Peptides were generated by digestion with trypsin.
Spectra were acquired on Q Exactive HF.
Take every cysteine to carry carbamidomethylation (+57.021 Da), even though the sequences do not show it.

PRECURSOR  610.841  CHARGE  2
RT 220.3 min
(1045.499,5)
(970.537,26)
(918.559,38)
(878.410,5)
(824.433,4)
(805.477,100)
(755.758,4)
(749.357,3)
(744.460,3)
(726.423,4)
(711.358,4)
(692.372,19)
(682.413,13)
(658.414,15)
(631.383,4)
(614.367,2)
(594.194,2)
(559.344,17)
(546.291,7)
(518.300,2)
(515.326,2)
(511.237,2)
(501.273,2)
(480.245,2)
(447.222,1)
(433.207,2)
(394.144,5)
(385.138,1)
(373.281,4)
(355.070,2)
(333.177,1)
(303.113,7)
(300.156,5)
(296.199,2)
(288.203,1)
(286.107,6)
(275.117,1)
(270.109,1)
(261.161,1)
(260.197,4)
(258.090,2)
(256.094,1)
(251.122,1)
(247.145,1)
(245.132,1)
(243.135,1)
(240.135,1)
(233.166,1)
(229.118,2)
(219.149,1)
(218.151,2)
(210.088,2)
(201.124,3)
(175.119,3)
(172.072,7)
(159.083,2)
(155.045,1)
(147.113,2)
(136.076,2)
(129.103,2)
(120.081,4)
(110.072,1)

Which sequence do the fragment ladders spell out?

The precursor ion (m/z 610.841, charge 2+) has a neutral mass of 1219.667 Da.

Reading the y ions from the C-terminus, with water plus a proton (19.018) as the start:
y1 147.113: +128.095 = K
y2 260.197: +113.084 = L/I
y3 373.281: +113.084 = L/I
y? 559.344: +186.063 = a mass that would fit W, or A + D, or E + G
y? 658.414: +99.070 = V
y? 805.477: +147.063 = F
y? 918.559: +113.082 = L/I
Gap between the last y ion and the whole peptide (MH+): 302.12 = a stretch of undetermined residues

b ladder, starting at 1.007 for a proton, read from the N-terminus:
b2 172.072: +171.065 = a mass that would fit G + N
b3 303.113: +131.041 = M

Combined: {171.065}MLFV{186.063}LLK. These steps give only the mass of each gap. Each L may be isoleucine.

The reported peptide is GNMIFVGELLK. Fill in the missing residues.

GN accounts for the 171.065 gap (calc. 171.064).
GE accounts for the 186.063 gap (calc. 186.064).
Its calculated mass is 1219.663 Da, and the precursor gives 1219.667.

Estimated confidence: 99%
Fragment annotation: 120.081 is imm F; 129.103 is y1-H2O; 147.113 is y1; 155.045 is b2-NH3; 172.072 is b2; 219.149 is internal FV-CO; 233.166 is internal IF-CO; 243.135 is internal EL; 245.132 is internal MI; 247.145 is internal FV; 260.197 is y2; 261.161 is internal IF; 275.117 is a3; 300.156 is internal GEL; 303.113 is b3; 373.281 is y3; 433.207 is internal FVGE; 559.344 is y5; 658.414 is y6; 805.477 is y7; 918.559 is y8